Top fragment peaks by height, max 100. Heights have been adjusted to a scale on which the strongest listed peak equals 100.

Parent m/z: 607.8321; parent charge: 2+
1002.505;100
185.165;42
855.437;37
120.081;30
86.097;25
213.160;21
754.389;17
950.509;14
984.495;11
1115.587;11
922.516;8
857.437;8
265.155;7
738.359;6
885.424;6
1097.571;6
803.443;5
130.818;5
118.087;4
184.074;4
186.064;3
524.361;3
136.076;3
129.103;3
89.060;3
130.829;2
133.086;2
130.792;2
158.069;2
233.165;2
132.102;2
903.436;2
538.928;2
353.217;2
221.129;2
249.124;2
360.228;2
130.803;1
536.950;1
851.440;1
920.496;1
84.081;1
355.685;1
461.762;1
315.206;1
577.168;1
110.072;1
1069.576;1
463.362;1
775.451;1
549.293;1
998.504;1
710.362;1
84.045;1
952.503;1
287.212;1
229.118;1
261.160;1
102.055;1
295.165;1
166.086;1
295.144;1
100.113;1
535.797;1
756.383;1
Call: VLFTGREFFV
ID confidence: 0.99
Elemental formula: C60H87N13O14; Calculated mass: 1213.6495 Da; Precursor error: +0.1 ppm; Backbone bonds with an ion: 7 of 9; Neutral mass: 1213.650 Da; Residues the ladder does not order: G5-E7
Labelled peaks: 1002.505: y(8) | 185.165: a(2) | 855.437: y(7) | 120.081: imm. F | 86.097: imm. L/I | 213.160: b(2) | 754.389: y(6) | 950.509: b(8) | 984.495: y(8)-18 | 1115.587: y(9) | 922.516: a(8) | 265.155: y(2) | 1097.571: b(9) | 803.443: b(7) | 118.087: y(1) | 233.165: internal LF-28 | 221.129: internal FT-28 | 249.124: internal FT | 360.228: b(3) | 775.451: a(7) | 549.293: b(9)(2+) | 84.045: imm. E-18 | 261.160: internal LF | 102.055: imm. E | 295.144: internal FF

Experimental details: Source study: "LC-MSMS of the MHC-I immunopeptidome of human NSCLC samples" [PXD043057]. The sample analysed here came from Homo sapiens. Frozen tumor tissue homogenized in CHAPS lysis buffer; MHC I complexes immunoprecipitated with W6/32 antibody beads, acid-eluted, peptides desalted on C18 stage tips; label-free nanoLC-MS/MS (C18, positive mode) on Q Exactive HF or Orbitrap Exploris 480. Sample details: material: lung tumor tissue; clinical group: non-small cell lung carcinoma; extract: MHC class I immunoprecipitation (W6/32), eluted peptides. Prep note: protease digestion skipped.